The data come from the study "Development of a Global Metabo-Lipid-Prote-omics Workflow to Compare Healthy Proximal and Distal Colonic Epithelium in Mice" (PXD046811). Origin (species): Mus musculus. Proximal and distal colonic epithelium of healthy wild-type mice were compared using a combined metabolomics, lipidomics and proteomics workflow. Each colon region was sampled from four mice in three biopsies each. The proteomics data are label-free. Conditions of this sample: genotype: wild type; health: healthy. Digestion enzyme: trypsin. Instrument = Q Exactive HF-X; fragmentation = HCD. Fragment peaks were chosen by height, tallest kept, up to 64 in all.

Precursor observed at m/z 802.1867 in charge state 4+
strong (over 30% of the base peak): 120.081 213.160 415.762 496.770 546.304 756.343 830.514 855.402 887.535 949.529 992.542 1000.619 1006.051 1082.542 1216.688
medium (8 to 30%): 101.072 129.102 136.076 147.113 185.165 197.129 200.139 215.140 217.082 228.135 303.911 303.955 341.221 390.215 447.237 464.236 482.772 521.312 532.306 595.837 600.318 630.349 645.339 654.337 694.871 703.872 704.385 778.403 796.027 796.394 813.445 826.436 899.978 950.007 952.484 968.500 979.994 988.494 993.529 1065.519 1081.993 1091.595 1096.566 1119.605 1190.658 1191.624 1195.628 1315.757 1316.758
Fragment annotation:
y1 147.11
y4 464.24
y6 756.34
y7 855.40
y8 968.50
y10 1195.63
y12++ 704.39
b9 1082.54
b14++ 826.44
b15++ 899.98
b15+++ 600.32
b16++ 949.53
b17++ 1006.05
b19++ 1119.61
y1-H2O 129.10
b9-NH3 1065.52
b21-H2O++ 1216.69
int LLN 341.22
imm Q 101.07
imm F 120.08
imm Y 136.08
Assignment: VFAEHKEIQKLAEQFVLLNLVYETTDK (90%)
Modifications: none
Monoisotopic mass: 3204.7071 Da
Backbone bonds with an ion: 10 of 26
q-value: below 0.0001
Protein's organism: Mus musculus
Order not shown by the fragments: V1-Q9, K10-Q14, L18-N19, Y22-E23, T24-D26
Likely co-fragmented peptide: VPFIHVGNQVVSELGPIVQFVK [z=3] - b2 197.13, y7 830.51, y8 887.54, y9 1000.62, b10 1091.60, b11 1190.66, y12 1315.76